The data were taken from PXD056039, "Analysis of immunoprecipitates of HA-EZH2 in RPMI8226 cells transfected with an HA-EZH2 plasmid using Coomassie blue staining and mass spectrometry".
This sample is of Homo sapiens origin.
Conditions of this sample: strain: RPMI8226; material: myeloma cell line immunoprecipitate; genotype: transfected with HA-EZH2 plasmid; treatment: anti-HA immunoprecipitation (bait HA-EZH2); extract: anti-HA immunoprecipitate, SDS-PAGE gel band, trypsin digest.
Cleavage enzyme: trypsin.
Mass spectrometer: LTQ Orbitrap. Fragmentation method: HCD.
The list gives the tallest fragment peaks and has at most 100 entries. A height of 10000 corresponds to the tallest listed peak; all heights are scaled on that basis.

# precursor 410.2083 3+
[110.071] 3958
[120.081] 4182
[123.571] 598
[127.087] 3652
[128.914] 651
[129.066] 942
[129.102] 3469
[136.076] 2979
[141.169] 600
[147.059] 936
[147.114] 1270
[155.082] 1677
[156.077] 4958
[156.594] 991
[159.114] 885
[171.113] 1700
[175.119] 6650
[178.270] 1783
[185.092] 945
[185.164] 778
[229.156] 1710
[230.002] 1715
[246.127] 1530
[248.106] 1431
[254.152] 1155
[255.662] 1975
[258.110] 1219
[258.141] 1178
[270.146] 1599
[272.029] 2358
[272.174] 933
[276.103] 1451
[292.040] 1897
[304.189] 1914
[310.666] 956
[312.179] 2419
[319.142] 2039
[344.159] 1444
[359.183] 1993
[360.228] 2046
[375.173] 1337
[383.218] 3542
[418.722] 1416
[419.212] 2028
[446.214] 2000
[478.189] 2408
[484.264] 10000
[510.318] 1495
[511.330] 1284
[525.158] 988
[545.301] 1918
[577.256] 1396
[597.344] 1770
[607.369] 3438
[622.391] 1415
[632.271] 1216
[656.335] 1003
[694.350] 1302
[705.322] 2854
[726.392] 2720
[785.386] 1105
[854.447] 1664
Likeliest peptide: TC(pam)VQEITAHR
Confidence in the match: 0.70
Lower-ranked matches: nothing close
Measured neutral mass: 1227.603 Da
Identified fragments: 110.071 (immonium H) | 156.594 (y2++) | 175.119 (y1) | 248.106 (a2) | 276.103 (b2) | 312.179 (y2) | 375.173 (b3) | 383.218 (y3) | 418.722 (y7-H2O++) | 419.212 (y7-NH3++) | 484.264 (y4) | 597.344 (y5) | 632.271 (b5) | 726.392 (y6) | 854.447 (y7)